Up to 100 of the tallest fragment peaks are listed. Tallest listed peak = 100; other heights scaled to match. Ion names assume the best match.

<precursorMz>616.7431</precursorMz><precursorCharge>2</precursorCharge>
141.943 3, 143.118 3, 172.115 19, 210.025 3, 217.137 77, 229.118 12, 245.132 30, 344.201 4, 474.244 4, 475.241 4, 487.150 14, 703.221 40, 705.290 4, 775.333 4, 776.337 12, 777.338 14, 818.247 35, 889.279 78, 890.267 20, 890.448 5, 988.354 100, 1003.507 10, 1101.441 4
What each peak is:
344.201 → b3
777.338 → b7
818.247 → y6
889.279 → y7
1101.441 → y9
Possible sequences:
  MVIASC(cam)DYNC(cam): 55%
  another sequence or form: 45%
Precursor neutral mass: 1231.472 Da

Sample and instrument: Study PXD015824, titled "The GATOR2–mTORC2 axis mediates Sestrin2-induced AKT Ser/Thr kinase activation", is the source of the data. This one is from Homo sapiens. Sample conditions: strain: HepG2; material: cell lysate; extract: anti-Flag pull-down; time: 24 h after adenovirus. The digest was prepared with trypsin. Instrument used: Orbitrap Fusion. Fragmentation used: HCD.